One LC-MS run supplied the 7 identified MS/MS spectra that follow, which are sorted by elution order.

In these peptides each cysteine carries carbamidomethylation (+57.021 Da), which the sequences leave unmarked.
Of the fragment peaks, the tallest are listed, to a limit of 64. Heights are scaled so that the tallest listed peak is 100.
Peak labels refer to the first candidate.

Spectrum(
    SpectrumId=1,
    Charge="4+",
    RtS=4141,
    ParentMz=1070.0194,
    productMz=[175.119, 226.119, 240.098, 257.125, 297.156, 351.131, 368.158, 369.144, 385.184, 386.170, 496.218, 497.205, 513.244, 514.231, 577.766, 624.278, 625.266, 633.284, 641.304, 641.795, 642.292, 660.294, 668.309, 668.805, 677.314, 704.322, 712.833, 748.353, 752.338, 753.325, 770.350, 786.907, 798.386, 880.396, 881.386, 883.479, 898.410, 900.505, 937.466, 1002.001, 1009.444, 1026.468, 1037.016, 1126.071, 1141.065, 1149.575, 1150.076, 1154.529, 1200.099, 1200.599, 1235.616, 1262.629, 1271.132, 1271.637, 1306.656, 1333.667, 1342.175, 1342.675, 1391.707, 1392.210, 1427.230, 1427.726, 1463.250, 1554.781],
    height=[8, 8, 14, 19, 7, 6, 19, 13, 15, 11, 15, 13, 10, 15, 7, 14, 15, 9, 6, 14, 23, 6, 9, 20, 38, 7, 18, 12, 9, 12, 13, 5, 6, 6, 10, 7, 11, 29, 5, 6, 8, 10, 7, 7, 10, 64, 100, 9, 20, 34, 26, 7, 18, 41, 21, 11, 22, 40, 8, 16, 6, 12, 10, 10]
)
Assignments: y1 +R 175.119, y7 900.505, y16^2+ 937.466, y18^2+ +AQ 1037.016, y20^2+ +PQ 1149.575, y21^2+ +T 1200.099, y22^2+ +A 1235.616, y23^2+ +A 1271.132, y24^2+ +A 1306.656, y25^2+ +A 1342.175, y26^2+ +V 1391.707, y27^2+ +A 1427.230, b3 +QEQ 386.170, b4 +Q 514.231, b5 +Q 642.292, b6 +Q 770.350, b7 +Q 898.410, b8 +Q 1026.468, b9 +Q 1154.529, y7-17 883.479, y13-17 1554.781, y20-17^2+ 1141.065, y23-17^2+ 1262.629, y25-17^2+ 1333.667, b2-18 240.098, b3-18 368.158, b3-17 369.144, b4-18 496.218, b4-17 497.205, b5-18 624.278, b5-17 625.266, b6-18 752.338, b6-17 753.325, b7-18 880.396, b7-17 881.386, b8-17 1009.444, int. PQ 226.119, int. QQ 257.125, int. PQA 297.156, int. QQQ 385.184, int. QQQQ 513.244, y20^2+ iso1 1150.076, y21^2+ iso1 1200.599, y23^2+ iso1 1271.637, y25^2+ iso1 1342.675, y26^2+ iso1 1392.210, y27^2+ iso1 1427.726
Candidates:
1. QEQQQQQQQQAAAVAAAATPQAQSSQPQSMLDQQRELAR (0.90)
Modified residues: none
Backbone bonds with an ion: 19 of 38

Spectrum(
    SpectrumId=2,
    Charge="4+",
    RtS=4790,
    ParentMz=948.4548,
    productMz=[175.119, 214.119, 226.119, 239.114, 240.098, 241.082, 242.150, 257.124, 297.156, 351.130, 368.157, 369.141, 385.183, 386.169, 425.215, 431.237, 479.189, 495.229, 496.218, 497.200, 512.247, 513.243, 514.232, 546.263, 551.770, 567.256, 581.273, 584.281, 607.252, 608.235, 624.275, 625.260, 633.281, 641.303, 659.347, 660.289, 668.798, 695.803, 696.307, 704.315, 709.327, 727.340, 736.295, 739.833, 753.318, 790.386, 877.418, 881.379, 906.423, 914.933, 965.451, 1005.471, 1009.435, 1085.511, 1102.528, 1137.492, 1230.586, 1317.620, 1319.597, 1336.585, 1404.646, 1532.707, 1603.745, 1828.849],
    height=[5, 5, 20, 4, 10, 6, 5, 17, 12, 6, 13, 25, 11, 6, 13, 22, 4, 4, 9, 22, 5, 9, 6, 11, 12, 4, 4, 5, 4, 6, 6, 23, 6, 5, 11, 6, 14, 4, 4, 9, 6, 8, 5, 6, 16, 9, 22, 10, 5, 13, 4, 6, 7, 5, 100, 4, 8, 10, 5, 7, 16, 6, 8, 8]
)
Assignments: y1 +R 175.119, y3 +QQ 431.237, y4 +D 546.263, y5 +L 659.347, y6 +M 790.386, y7 +S 877.418, y8 +Q 1005.471, y9 +P 1102.528, y9^2+ 551.770, y10 +Q 1230.586, y11 +S 1317.620, y12 +S 1404.646, y13 +Q 1532.707, y14 +A 1603.745, y16 +PQ 1828.849, y16^2+ 914.933, y17^2+ +T 965.451, b2 +(-17.03)-QE 241.082, b3 +Q 369.141, b4 +Q 497.200, b5 +Q 625.260, b6 +Q 753.318, b7 +Q 881.379, b8 +Q 1009.435, b9 +Q 1137.492, b11 +QA 1336.585, y9-17 1085.511, y16-17^2+ 906.423, b3-18 351.130, b4-18 479.189, b5-18 607.252, b5-17 608.235, b6-17 736.295, int. AAA 214.119, int. PQ 226.119, int. AAV 242.150, int. QQ 257.124, int. PQA 297.156, int. EQQ-18 368.157, int. QQQ 385.183, int. EQQ 386.169, int. PQAQ 425.215, int. PQAQS 512.247, int. QQQQ 513.243
Candidates:
1. (-17.03)-QEQQQQQQQQAAAVAAAATPQAQSSQPQSMLDQQR (0.99)
Modified residues: cyclisation to pyroglutamate on the N-terminus
Backbone bonds with an ion: 24 of 34

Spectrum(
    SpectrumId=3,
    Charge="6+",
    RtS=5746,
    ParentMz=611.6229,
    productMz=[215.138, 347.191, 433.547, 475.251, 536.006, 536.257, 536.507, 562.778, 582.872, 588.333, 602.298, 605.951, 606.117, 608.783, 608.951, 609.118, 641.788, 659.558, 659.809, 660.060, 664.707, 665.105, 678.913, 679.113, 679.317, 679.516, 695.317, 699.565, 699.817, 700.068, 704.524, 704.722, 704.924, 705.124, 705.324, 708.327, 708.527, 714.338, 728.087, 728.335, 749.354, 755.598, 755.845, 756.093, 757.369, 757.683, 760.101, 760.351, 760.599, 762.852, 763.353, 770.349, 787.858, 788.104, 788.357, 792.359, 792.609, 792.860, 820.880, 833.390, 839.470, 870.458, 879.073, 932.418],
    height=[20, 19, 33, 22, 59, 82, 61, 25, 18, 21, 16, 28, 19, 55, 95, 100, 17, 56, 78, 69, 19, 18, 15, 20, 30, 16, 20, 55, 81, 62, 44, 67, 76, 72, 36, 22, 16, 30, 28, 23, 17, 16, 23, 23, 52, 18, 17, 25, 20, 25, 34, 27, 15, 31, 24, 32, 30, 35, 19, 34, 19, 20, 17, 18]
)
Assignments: y3 +AEK 347.191, y4 +Q 475.251, y5 +L 588.333, y10^3+ 433.547, y11^2+ +E 714.338, y20^3+ 833.390, y21^3+ +H 879.073, y22^3+ +C 932.418, b6 757.369, b7 +I 870.458, b10^2+ +CHD 641.788, b12^2+ +LE 762.852, y11-18^2+ 705.324, y12-17^2+ 770.349, precursor-17^6+ 608.783, precursor-17^6+ iso1 608.951, precursor-17^6+ iso2 609.118, b12^2+ iso1 763.353
Candidates:
1. KQELEEICHDLEARVEEEEERCQHLQAEK (0.90)
Modified residues: only the fixed ones
Backbone bonds with an ion: 11 of 28

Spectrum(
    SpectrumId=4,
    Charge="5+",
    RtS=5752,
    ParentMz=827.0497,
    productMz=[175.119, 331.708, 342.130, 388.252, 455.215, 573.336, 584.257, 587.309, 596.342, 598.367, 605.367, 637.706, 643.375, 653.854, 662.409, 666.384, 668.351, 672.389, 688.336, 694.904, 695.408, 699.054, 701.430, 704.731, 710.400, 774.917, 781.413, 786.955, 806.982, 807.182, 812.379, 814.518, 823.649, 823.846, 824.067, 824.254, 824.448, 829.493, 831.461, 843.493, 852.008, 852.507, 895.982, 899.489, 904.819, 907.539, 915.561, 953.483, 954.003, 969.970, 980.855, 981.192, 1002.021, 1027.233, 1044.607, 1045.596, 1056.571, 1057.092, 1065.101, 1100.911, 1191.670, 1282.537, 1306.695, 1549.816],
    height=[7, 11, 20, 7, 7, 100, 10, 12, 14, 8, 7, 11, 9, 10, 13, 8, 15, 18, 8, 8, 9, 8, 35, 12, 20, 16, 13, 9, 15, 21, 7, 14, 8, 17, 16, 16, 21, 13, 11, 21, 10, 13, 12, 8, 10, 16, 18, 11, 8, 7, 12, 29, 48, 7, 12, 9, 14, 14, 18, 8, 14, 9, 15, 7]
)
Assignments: y1 +R 175.119, y5 573.336, y6 +K 701.430, y7 +L 814.518, y8 +T 915.561, y9 +E 1044.607, y10 +F 1191.670, y10^2+ 596.342, y11 +D 1306.695, y11^2+ 653.854, y12^2+ +I 710.400, y13^2+ +E 774.917, y14^2+ +I 831.461, y15^2+ +E 895.982, y16^2+ +D 953.483, y17^2+ +P 1002.021, y17^3+ 668.351, b6 662.409, b6^2+ 331.708, b7^2+ +I 388.252, b12^2+ 694.904, b14^2+ +PS 786.955, b15^2+ +L 843.493, b16^2+ +K 907.539, b16^3+ 605.367, b17^3+ +N 643.375, b18^3+ +S 672.389, b19^2+ +N 1065.101, b24^3+ 904.819, b26^3+ +ID 980.855, precursor-17^5+ 823.649, int. PDE 342.130, int. PDEI 455.215, int. PDEIE 584.257, b12^2+ iso1 695.408, precursor-17^5+ iso1 823.846, b26^3+ iso1 981.192
Candidates:
1. LGRVVHIIQSREPSLKNSNPDEIEIDFETLKPSTLR (0.99)
Modified residues: none
Backbone bonds with an ion: 22 of 35

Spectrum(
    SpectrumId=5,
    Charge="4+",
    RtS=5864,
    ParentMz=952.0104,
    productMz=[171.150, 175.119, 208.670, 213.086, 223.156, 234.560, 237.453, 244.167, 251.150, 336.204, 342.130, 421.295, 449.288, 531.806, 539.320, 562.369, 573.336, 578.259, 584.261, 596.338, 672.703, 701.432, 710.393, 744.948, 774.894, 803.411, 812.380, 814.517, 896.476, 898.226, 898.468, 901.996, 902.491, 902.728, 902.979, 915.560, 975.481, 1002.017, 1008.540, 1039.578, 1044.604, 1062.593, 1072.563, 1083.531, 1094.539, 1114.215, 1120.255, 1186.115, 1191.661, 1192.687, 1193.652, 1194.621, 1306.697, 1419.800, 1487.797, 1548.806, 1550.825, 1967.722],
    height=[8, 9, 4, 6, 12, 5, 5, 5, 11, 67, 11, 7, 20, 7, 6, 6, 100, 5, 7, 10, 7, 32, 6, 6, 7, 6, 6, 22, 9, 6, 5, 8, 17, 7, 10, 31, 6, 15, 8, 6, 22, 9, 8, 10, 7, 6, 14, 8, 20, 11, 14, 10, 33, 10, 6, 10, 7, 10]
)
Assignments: y1 +R 175.119, y5 573.336, y6 +K 701.432, y7 +L 814.517, y8 +T 915.560, y9 +E 1044.604, y10 +F 1191.661, y10^2+ 596.338, y11 +D 1306.697, y12 +I 1419.800, y12^2+ 710.393, y13 +E 1548.806, y17^2+ 1002.017, b3 +VVH 336.204, b4 +I 449.288, b5 +I 562.369, b9 1062.593, b9^2+ 531.806, b16^2+ 901.996, b19^2+ +PDE 1072.563, a2 171.150, int. PD 213.086, int. HI-28 223.156, int. HI 251.150, int. PDE 342.130, b16^2+ iso1 902.491
Candidates:
1. VVHIIQSREPSLKNSNPDEIEIDFETLKPSTLR (0.99)
Modified residues: none
Backbone bonds with an ion: 16 of 32

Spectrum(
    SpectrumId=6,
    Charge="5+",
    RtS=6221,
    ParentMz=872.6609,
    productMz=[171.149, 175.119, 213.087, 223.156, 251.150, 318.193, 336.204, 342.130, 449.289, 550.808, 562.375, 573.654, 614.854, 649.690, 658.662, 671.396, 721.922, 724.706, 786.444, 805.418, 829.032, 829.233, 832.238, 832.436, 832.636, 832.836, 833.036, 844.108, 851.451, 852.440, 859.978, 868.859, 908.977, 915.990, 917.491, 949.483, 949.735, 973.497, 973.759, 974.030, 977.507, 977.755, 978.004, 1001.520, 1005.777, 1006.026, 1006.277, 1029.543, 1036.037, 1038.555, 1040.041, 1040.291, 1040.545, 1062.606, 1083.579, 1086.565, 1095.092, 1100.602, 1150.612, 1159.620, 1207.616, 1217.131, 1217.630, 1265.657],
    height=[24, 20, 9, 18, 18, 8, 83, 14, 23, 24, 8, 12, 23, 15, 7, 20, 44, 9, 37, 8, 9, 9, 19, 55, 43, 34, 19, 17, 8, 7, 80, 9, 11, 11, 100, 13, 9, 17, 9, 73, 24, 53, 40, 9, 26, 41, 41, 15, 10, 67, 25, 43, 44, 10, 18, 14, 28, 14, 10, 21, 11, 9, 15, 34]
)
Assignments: y1 +R 175.119, y9 1100.602, y9^2+ 550.808, y10^2+ +K 614.854, y11^2+ +L 671.396, y12^2+ +T 721.922, y13^2+ +E 786.444, y14^2+ +F 859.978, y14^3+ 573.654, y15^2+ +D 917.491, y16^2+ +I 974.030, y16^3+ 649.690, y17^2+ +E 1038.555, y18^2+ +I 1095.092, y19^2+ +E 1159.620, y35^5+ 833.036, b3 +VVH 336.204, b4 +I 449.289, b5 +I 562.375, y9-17 1083.579, y15-17^2+ 908.977, y17-18^2+ 1029.543, y19-18^2+ 1150.612, b3-18 318.193, a2 171.149, int. HI-28 223.156, int. HI 251.150
Candidates:
1. VVHIIQAREPSLRDSNPEEIEIDFETLKPSTLRELER (0.90)
Modified residues: none
Backbone bonds with an ion: 16 of 36

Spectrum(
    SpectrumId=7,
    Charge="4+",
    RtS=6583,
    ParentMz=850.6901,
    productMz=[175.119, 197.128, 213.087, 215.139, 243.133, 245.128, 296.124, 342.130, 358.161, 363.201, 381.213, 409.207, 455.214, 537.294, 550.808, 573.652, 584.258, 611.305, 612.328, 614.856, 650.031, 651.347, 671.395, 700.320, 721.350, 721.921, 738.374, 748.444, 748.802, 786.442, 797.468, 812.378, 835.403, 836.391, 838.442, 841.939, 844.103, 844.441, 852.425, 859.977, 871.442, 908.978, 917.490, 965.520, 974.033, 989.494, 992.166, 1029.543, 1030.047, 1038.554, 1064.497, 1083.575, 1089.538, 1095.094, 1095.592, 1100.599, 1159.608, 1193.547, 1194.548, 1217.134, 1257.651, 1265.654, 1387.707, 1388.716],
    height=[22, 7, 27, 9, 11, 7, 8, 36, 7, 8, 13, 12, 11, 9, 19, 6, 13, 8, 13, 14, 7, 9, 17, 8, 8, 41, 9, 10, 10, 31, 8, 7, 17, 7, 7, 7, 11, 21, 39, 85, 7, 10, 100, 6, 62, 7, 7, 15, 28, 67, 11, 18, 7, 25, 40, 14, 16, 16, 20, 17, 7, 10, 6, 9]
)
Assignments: y1 +R 175.119, y9 1100.599, y9^2+ 550.808, y10^2+ +K 614.856, y11^2+ +L 671.395, y12^2+ +T 721.921, y13^2+ +E 786.442, y14^2+ +F 859.977, y14^3+ 573.652, y15^2+ +D 917.490, y16^2+ +I 974.033, y17^2+ +E 1038.554, y18^2+ +I 1095.094, y19^2+ +E 1159.608, y20^2+ +D 1217.134, y21^2+ +P 1265.654, y21^3+ 844.103, y26^3+ 1029.543, y6-18 797.468, y9-17 1083.575, y15-17^2+ 908.978, y16-17^2+ 965.520, y17-17^2+ 1030.047, b3-18 296.124, b4-18 409.207, b6-18 651.347, b7-18 738.374, b8-18 852.425, b10-18 1064.497, b11-18 1193.547, int. TL-18 197.128, int. PD 213.087, int. TL 215.139, int. EI 243.133, int. PDE 342.130, int. DEI 358.161, int. PDEI 455.214, int. PDEIE 584.258, y21^3+ iso1 844.441, y18^2+ iso1 1095.592, b11-18 iso1 1194.548
Candidates:
1. EPSLKNSNPDEIEIDFETLKPSTLRELER (0.99)
Modified residues: none
Backbone bonds with an ion: 15 of 28

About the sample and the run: The analysed material came from Homo sapiens. Myc-BRD4 immunoprecipitated from transfected HEK293T, SDS-PAGE band excised, in-gel trypsin digestion; nanoLC C18 (50 cm) 180 min gradient on Orbitrap Fusion Lumos, DDA with alternating HCD/ETD. Sample details: strain: HEK293T; material: Myc-BRD4 immunoprecipitate gel band; genotype: overexpression of Myc-BRD4. Proteins were proteolysed with trypsin. The instrument was Orbitrap Fusion Lumos, and the fragmentation method was HCD.